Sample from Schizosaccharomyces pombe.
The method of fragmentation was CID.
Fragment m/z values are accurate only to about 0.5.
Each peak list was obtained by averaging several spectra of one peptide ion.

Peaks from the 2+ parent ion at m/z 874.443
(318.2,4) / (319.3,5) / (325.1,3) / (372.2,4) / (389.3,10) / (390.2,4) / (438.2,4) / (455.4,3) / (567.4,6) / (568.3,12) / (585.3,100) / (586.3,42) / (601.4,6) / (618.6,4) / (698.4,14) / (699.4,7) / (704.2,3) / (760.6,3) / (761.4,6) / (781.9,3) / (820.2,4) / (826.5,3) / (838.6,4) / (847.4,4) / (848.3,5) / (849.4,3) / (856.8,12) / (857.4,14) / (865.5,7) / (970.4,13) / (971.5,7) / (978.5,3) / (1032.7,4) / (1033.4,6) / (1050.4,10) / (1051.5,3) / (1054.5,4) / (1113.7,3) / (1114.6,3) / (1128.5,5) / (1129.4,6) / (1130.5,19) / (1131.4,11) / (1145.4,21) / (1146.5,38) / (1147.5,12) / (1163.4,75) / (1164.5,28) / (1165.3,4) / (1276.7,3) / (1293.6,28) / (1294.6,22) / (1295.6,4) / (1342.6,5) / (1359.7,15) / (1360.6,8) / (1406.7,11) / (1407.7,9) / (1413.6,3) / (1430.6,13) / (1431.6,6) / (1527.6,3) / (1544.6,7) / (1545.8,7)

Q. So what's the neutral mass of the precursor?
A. 1746.871 Da, found by subtracting 1.00728 from the m/z and multiplying the difference by 2.

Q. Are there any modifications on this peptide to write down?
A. Yes. To report: carbamidomethylation on C7.

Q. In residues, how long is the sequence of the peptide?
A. It contains 17 residues.

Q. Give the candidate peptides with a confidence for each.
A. ANGVIYC[Carbamidomethyl]SGQIPVANGK (secure, 99%)

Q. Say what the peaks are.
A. 318.2 y3, 325.1 b4-NH3, 372.2 y4-NH3, 389.3 y4, 438.2 b5-NH3, 568.3 y6-NH3, 585.3 y6, 586.3 y6 isotope, 601.4 b6-NH3, 698.4 y7, 699.4 y7 isotope, 761.4 b7-NH3, 781.9 y15++, 826.5 y8, 847.4 b8-H2O, 848.3 b8-NH3, 849.4 b8-NH3 isotope, 970.4 y10, 971.5 y10 isotope, 1033.4 b10-NH3, 1050.4 b10, 1051.5 b10 isotope, 1130.5 y11, 1131.4 y11 isotope, 1145.4 b11-H2O, 1146.5 b11-NH3, 1147.5 b11-NH3 isotope, 1163.4 b11, 1164.5 b11 isotope, 1293.6 y12, 1294.6 y12 isotope, 1342.6 b13-NH3, 1359.7 b13, 1360.6 b13 isotope, 1406.7 y13, 1407.7 y13 isotope, 1413.6 b14-NH3, 1430.6 b14, 1431.6 b14 isotope, 1527.6 b15-NH3, 1545.8 y15-NH3